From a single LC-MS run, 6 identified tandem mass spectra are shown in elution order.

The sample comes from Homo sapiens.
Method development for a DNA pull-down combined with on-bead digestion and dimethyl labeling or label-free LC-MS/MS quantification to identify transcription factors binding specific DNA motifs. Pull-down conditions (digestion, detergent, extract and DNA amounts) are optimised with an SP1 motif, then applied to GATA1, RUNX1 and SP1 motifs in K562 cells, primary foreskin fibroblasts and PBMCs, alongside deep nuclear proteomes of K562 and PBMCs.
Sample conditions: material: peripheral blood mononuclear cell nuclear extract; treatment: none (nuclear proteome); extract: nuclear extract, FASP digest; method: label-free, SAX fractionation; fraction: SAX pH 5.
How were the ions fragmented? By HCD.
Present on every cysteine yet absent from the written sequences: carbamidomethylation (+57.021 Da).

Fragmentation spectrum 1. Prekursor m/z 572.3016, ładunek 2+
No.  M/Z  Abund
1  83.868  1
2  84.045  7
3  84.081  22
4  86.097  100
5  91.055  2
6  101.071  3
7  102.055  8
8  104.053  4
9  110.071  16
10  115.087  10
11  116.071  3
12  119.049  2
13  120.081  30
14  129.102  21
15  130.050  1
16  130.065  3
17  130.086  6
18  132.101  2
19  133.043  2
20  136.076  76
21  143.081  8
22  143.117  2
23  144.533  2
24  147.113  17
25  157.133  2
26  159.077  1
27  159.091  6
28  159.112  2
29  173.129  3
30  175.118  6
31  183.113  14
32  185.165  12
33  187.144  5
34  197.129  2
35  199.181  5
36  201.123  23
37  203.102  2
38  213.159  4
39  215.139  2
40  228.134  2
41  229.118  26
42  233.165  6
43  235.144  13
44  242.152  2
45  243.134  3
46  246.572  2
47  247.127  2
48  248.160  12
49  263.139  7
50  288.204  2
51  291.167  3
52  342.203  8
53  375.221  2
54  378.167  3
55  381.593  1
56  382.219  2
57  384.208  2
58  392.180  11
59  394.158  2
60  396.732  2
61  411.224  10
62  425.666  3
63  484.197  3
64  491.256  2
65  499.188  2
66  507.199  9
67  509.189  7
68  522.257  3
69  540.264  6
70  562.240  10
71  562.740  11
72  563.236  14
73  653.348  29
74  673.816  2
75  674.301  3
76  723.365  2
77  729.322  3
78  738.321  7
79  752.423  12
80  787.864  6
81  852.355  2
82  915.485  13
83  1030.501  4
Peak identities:
147.113  y1 +K
248.160  y2 +T
411.224  y3 +Y
540.264  y4 +E
653.348  y5 +I
752.423  y6 +V
915.485  y7 +Y
1030.501  y8 +D
229.118  b2 +LD
392.180  b3 +Y
491.256  b4 +V
129.102  y1-18
130.086  y1-17
522.257  y4-18
201.123  a2
185.165  VI-28 internal
213.159  VI internal
215.139  IE-28 internal
235.144  YV-28 internal
243.134  IE internal
263.139  YV internal
342.203  VIE internal
378.167  DYV internal
394.158  EYT internal
84.045  imm E-18
84.081  imm K-17
86.097  imm L/I
102.055  imm E
136.076  imm Y
Likeliest peptide: LDYVIEYTK (confident)
Modifications: none
Share of listed intensity explained: 65%

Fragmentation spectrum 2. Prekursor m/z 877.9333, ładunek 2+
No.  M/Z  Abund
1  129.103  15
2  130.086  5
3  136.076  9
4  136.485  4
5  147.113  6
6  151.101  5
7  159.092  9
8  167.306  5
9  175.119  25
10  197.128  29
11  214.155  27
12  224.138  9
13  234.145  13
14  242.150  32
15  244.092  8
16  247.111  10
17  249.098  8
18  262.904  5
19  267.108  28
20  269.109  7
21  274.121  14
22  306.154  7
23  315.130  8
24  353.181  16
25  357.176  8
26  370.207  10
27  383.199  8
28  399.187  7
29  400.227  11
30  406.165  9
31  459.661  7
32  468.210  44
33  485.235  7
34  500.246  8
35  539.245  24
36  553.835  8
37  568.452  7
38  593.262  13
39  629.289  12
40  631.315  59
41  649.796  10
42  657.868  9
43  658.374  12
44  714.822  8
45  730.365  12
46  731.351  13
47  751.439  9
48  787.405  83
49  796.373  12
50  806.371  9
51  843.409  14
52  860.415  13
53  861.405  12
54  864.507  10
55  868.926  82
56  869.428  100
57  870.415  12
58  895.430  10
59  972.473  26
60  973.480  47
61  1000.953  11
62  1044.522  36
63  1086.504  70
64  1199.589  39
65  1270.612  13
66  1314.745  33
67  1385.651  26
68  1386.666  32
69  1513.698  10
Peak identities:
147.113  y1 +K
234.145  y2 +S
500.246  y4 +EH
629.289  y5 +E
1086.504  y9
1199.589  y10 +L
1385.651  y12 +DA
1513.698  y13 +Q
242.150  b2 +QL
370.207  b3 +Q
485.235  b4 +D
129.103  y1-18
130.086  y1-17
224.138  b2-18
353.181  b3-17
468.210  b4-17
539.245  b5-17
796.373  b14-17(2+)
214.155  a2
868.926  p-18(2+)
244.092  QD internal
249.098  EH-18 internal
267.108  EH internal
315.130  QDA internal
357.176  LQD internal
869.428  p-18(2+) M+1
1386.666  y12 M+1
Likeliest peptide: QLQDALNELTEEHSK (confident)
Modifications: none
Share of listed intensity explained: 50%

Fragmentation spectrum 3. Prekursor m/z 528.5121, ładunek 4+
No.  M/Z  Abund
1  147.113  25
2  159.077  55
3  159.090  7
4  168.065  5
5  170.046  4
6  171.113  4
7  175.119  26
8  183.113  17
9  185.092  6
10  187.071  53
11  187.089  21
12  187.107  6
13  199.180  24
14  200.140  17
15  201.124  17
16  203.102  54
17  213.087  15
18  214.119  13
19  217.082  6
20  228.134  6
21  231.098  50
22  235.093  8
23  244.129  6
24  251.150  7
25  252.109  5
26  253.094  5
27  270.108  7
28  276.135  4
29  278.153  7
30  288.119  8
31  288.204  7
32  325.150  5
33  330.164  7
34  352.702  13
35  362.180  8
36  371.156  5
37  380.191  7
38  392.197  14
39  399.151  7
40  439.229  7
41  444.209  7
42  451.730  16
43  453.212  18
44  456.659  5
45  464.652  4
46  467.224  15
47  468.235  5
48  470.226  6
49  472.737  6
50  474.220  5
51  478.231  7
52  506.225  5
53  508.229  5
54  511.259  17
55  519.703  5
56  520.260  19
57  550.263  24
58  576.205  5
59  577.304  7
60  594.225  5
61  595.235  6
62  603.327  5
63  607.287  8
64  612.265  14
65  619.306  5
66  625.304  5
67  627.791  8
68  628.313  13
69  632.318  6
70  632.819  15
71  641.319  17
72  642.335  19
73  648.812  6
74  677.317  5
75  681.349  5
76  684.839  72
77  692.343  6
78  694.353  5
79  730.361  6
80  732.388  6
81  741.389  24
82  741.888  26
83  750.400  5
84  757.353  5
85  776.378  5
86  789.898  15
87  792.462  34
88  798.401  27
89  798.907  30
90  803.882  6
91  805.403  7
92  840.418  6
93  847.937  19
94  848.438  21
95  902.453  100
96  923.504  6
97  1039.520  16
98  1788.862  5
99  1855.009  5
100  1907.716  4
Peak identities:
147.113  y1 +K
278.153  y2 +M
392.197  y3 +N
642.335  y5 +LH
805.403  y6 +Y
902.453  y7 +P
451.730  y7(2+)
1039.520  y8 +H
520.260  y8(2+)
641.319  y10(2+) +EL
684.839  y11(2+) +S
741.389  y12(2+) +L
798.401  y13(2+) +N
847.937  y14(2+) +V
187.071  b2 +GE
288.119  b3 +T
632.318  y10-18(2+)
789.898  y13-17(2+)
270.108  b3-18
399.151  b4-18
612.265  b6-18
159.077  a2
183.113  LS-18 internal
200.140  NL-28 internal
201.124  LS internal
203.102  ET-28 internal
213.087  ET-18 internal
214.119  VN internal
217.082  SE internal
228.134  NL internal
231.098  ET internal
251.150  LH internal
252.109  HN internal
330.164  TEV internal
362.180  ELH-18 internal
380.191  ELH internal
444.209  TEVN internal
467.224  SELH internal
741.888  y12(2+) M+1
798.907  y13(2+) M+1
848.438  y14(2+) M+1
Likeliest peptide: GETEVNLSELHPYLHNMK (confident)
Modifications: none
Share of listed intensity explained: 65%

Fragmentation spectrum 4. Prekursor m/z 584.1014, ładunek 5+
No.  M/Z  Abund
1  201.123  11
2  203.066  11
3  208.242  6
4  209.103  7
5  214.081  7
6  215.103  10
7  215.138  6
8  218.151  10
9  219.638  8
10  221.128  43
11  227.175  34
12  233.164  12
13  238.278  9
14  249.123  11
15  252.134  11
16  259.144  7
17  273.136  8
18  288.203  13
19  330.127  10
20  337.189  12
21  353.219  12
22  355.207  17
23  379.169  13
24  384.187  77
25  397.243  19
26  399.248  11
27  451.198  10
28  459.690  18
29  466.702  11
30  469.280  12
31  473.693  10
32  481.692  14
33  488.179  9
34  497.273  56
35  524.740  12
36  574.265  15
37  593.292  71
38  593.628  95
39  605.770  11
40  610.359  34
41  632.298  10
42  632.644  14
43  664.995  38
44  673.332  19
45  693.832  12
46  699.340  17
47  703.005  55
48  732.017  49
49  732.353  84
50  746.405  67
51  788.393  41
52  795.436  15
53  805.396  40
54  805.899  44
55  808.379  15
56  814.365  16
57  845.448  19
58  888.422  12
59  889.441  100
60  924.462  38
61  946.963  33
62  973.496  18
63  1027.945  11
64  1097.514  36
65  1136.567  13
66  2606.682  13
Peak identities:
218.151  y2 +AK
355.207  y3 +H
845.448  y7
973.496  y8 +Q
1136.567  y9 +Y
805.396  y13(2+)
889.441  y15(2+) +PA
593.292  y15(3+)
946.963  y16(2+) +D
703.005  y18(3+) +DV
1097.514  y19(2+) +S
732.017  y19(3+)
227.175  b2 +LL
610.359  b6
201.123  y2-17
330.127  DVD internal
384.187  PTAN internal
497.273  PTANI internal
593.628  y15(3+) M+1
732.353  y19(3+) M+1
805.899  y13(2+) M+1
Likeliest peptide: LLPTANISDVDPAHAQHYQDVLYHAK (probable)
Modifications: none
Share of listed intensity explained: 57%

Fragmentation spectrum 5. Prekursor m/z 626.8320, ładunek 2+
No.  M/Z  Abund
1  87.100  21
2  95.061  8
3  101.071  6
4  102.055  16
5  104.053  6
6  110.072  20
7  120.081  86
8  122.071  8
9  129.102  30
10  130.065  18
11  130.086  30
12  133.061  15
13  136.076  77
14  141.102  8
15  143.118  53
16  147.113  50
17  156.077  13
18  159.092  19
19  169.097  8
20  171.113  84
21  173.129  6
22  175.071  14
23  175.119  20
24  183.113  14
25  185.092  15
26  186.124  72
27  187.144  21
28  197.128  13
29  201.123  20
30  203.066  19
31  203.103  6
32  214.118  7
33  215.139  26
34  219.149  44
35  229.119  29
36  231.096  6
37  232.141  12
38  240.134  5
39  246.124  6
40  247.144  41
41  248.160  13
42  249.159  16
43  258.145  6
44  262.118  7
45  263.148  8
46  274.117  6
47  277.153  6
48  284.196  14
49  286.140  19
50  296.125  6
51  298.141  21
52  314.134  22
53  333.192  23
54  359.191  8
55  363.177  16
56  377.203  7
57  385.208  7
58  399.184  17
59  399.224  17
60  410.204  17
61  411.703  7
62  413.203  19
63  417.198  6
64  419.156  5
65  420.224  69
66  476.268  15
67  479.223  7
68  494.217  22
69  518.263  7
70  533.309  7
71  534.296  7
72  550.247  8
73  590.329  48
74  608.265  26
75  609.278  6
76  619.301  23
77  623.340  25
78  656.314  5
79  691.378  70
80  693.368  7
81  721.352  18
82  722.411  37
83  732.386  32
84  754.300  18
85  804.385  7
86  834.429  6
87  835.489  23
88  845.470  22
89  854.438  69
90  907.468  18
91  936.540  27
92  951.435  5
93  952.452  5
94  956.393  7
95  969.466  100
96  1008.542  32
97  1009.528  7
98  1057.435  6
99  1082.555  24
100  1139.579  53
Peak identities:
147.113  y1 +K
333.192  y2 +W
420.224  y3 +S
533.309  y4 +I
590.329  y5 +G
691.378  y6 +T
854.438  y7 +Y
969.466  y8 +D
1082.555  y9 +L
1139.579  y10 +G
171.113  b2 +LG
284.196  b3 +L
399.224  b4 +D
129.102  y1-18
130.086  y1-17
143.118  a2
240.134  GIS-18 internal
258.145  GIS internal
286.140  GLD internal
359.191  TGIS internal
136.076  imm Y
159.092  imm W
Likeliest peptide: LGLDYTGISWK (confident)
Modifications: none
Share of listed intensity explained: 41%

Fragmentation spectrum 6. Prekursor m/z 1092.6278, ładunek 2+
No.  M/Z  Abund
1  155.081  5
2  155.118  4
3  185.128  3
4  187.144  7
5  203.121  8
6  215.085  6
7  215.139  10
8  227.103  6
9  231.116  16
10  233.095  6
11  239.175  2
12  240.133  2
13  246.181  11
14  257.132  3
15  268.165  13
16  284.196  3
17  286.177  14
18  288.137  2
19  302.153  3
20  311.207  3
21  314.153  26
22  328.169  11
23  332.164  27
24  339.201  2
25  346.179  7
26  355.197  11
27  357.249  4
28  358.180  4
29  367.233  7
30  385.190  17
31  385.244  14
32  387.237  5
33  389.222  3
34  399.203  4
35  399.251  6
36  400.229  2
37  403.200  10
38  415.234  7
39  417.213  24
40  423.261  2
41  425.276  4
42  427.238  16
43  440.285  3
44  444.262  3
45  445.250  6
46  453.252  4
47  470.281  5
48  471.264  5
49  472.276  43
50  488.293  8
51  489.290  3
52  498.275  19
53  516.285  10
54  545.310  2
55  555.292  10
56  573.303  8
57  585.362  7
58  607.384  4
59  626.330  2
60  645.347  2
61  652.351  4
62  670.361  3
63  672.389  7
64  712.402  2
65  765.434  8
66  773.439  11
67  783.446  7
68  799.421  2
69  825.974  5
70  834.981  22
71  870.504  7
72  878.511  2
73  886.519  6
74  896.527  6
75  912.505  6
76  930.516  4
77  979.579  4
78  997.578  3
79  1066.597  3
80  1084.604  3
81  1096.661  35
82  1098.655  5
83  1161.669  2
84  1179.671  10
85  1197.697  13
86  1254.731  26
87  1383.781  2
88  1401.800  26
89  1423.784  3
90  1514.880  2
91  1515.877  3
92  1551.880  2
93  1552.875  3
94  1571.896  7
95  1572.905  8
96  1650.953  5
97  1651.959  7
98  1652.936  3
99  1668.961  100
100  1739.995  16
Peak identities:
246.181  y2 +KV
472.276  y4 +PE
585.362  y5 +L
672.389  y6 +S
773.439  y7 +T
886.519  y8 +L
1096.661  y10 +PL
1197.697  y11 +T
1254.731  y12 +G
1401.800  y13 +F
1514.880  y14 +L
1571.896  y15 +G
1668.961  y16 +P
834.981  y16(2+)
1739.995  y17 +A
870.504  y17(2+)
231.116  b2 +VM
332.164  b3 +T
445.250  b4 +I
516.285  b5 +A
670.361  b7 +PG
783.446  b8 +L
930.516  b9 +F
1383.781  y13-18
1650.953  y16-18
825.974  y16-18(2+)
314.153  b3-18
427.238  b4-18
498.275  b5-18
652.351  b7-18
765.434  b8-18
912.505  b9-18
203.121  a2
488.293  a5
155.081  PG internal
185.128  IA internal
187.144  TI-28 internal
215.085  MT-18 internal
215.139  TI internal
227.103  PE internal
233.095  MT internal
268.165  PGL internal
286.177  TIA internal
328.169  MTI-18 internal
339.201  IAPG internal
346.179  MTI internal
355.197  PEK internal
403.200  FGTP internal
415.234  PGLF internal
425.276  TPLL internal
573.303  PGLFGT internal
1515.877  y14 M+1
1572.905  y15 M+1
1651.959  y16-18 M+1
Likeliest peptide: VMTIAPGLFGTPLLTSLPEKV (confident)
Modifications: none
Share of listed intensity explained: 76%